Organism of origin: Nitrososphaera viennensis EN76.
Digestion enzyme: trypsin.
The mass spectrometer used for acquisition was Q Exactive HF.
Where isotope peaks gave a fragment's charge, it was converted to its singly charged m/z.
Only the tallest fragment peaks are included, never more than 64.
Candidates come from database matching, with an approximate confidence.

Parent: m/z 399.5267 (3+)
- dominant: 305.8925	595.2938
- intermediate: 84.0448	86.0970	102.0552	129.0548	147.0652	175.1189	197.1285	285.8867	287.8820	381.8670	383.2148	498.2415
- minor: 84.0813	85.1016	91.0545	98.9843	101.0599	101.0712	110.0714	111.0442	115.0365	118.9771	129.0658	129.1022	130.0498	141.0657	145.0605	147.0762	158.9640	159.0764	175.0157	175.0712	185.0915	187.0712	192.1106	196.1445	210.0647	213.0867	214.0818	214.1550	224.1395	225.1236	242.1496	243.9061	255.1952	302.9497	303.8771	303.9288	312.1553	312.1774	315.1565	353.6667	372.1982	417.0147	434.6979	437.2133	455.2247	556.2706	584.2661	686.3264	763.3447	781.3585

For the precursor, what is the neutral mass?
Subtract 1.00728 from the m/z and multiply the result by 3: 1195.558 Da.

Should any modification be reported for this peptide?
No, nothing to report.

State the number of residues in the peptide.
11 residues long.

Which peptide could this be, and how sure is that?
QLSSGEPDAHR
Confidence: 99%
Other contenders: none

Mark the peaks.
[(84.0448, "imm(E-18)"), (86.0970, "imm(L/I)"), (101.0712, "a1"), (102.0552, "imm(E)"), (110.0714, "imm(H)"), (145.0605, "int(SG)"), (147.0762, "int(SS-28)"), (159.0764, "int(GE-28)"), (175.0712, "int(SS)"), (175.1189, "y1"), (185.0915, "int(PD-28)"), (187.0712, "int(GE)"), (192.1106, "y3^2"), (213.0867, "int(PD)"), (214.1550, "a2"), (224.1395, "b2-18"), (225.1236, "b2-17"), (242.1496, "b2"), (312.1553, "b3-17"), (312.1774, "y2"), (353.6667, "y6-18^2"), (383.2148, "y3"), (434.6979, "y8^2"), (455.2247, "b5-18"), (498.2415, "y4"), (584.2661, "b6-18"), (595.2938, "y5"), (763.3447, "y7-18"), (781.3585, "y7")]

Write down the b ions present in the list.
b2.